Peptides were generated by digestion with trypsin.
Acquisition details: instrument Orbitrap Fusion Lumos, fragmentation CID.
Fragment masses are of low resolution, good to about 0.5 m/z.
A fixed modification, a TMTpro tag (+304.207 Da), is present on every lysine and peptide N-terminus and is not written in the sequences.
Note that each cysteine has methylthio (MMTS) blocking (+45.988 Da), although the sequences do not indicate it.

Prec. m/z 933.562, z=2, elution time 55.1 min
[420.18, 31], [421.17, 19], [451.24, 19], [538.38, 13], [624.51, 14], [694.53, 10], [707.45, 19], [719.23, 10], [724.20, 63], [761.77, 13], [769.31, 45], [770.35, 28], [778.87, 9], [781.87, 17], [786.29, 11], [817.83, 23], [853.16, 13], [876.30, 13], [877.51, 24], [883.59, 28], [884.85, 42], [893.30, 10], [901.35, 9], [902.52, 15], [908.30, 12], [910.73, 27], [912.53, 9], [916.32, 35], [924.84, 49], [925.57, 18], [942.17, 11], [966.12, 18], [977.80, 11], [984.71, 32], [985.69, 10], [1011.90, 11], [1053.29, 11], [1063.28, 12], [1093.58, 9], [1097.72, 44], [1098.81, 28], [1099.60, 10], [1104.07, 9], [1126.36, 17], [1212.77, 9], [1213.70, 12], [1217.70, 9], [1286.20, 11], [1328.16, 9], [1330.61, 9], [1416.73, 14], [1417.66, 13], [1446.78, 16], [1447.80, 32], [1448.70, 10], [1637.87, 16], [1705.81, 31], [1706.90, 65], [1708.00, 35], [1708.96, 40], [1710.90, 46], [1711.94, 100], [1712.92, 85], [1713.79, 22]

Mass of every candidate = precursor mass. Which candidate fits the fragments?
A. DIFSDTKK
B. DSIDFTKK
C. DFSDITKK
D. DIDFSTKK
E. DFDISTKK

Select C (DFSDITKK). b and y ions that find a matching peak: 7 for A, 6 for B, 9 for C, 6 for D and 6 for E.

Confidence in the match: secure, 98%
Interpreted peaks: b1 420.18; y1 451.24; y7²⁺ 724.20; b4 769.31; b4 iso1 770.35; y2 883.59; precursor-H2O²⁺ 924.84; y3 984.71; y3 iso1 985.69; y4 1097.72; y4 iso1 1098.81; y5 1212.77; y7 1446.78